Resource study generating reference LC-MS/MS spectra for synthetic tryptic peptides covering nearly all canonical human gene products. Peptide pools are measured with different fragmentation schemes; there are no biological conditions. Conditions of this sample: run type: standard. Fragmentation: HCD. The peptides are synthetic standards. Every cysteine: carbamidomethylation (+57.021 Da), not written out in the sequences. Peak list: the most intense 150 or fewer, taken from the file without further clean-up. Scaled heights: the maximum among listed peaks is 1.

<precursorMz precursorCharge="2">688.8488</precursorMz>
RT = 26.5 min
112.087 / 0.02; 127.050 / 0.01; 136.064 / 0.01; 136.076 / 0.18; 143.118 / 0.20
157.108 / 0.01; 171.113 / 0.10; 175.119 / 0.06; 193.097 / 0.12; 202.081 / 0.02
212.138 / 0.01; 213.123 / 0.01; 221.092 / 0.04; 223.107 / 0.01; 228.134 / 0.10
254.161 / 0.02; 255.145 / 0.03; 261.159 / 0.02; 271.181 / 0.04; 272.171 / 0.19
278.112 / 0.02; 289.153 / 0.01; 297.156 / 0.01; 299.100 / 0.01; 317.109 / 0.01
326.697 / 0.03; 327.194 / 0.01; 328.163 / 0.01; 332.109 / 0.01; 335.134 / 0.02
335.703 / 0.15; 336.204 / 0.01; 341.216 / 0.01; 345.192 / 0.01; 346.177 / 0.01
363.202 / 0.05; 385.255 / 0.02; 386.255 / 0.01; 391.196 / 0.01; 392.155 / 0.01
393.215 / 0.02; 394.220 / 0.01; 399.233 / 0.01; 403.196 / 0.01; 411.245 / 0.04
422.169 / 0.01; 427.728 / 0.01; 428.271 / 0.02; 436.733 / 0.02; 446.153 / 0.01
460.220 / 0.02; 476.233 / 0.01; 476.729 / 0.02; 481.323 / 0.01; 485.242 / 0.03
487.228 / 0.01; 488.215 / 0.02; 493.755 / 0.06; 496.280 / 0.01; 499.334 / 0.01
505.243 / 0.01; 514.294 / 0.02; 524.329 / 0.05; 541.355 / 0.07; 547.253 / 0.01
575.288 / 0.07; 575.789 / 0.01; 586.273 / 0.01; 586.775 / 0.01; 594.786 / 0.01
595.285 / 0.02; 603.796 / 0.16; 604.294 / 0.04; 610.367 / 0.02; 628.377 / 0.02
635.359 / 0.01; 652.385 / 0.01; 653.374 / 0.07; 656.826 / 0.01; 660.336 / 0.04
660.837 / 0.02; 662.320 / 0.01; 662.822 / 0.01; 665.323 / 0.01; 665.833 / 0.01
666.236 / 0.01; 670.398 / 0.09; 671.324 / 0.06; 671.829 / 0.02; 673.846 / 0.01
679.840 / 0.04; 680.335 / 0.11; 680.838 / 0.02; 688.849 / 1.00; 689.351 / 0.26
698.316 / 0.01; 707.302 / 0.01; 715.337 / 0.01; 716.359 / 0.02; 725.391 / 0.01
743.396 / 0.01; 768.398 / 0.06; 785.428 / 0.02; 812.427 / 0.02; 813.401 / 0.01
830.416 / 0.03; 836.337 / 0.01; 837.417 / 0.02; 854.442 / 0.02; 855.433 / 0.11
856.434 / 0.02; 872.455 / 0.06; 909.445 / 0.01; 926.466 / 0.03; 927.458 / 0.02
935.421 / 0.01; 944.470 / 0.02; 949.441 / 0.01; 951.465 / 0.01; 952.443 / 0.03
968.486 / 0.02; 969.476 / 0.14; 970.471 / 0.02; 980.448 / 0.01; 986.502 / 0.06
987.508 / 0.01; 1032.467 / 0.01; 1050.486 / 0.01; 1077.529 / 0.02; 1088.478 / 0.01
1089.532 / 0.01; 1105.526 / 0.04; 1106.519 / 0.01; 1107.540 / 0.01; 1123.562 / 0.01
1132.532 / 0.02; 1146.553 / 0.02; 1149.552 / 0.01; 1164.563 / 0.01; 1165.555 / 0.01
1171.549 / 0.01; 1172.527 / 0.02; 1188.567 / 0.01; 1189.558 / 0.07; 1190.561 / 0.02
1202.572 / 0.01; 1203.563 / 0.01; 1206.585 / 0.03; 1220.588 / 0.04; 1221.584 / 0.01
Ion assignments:
112.087  R-NH3 immonium
136.076  Y immonium
143.118  a2
157.108  y1-H2O
171.113  b2
175.119  y1
193.097  int. GY-CO
202.081  int. NS
221.092  int. GY
228.134  b3
254.161  y2-H2O
255.145  y2-NH3
272.171  y2
278.112  int. YN
299.100  int. NSD-H2O
317.109  int. NSD
332.109  int. SDE
335.134  int. GYN
363.202  a4
391.196  b4
393.215  y6++
399.233  int. EIR
411.245  y3-NH3
422.169  int. GYNS
427.728  y7-H2O++
428.271  y3
436.733  y7++
446.153  int. NSDE
485.242  y8-NH3++
487.228  b5-H2O
488.215  b5-NH3
493.755  y8++
505.243  b5
524.329  y4-NH3
541.355  y4
575.288  y9++
575.789  y9++ M+1
594.786  y10-H2O++
595.285  y10-NH3++
603.796  y10++
604.294  y10++ M+1
652.385  y5-H2O
653.374  y5-NH3
660.336  y11++
660.837  y11++ M+1
670.398  y5
679.840  parent-H2O++
680.335  parent-NH3++
680.838  parent-NH3++ M+1
688.849  parent++
689.351  parent++ M+1
707.302  b7
768.398  y6-NH3
785.428  y6
836.337  b8
854.442  y7-H2O
855.433  y7-NH3
856.434  y7-NH3 M+1
872.455  y7
968.486  y8-H2O
969.476  y8-NH3
970.471  y8-NH3 M+1
986.502  y8
987.508  y8 M+1
1077.529  a10
1105.526  b10
1132.532  y9-NH3
1149.552  y9
1188.567  y10-H2O
1189.558  y10-NH3
1190.561  y10-NH3 M+1
1202.572  b11
1206.585  y10
Top candidate: GLGYNSDEIRPR, probability 99%
Mods: none
Formula: C58H93N19O20
Theoretical neutral mass: 1375.6844 Da
Precursor error: -1.0 ppm
Matched intensity: 78%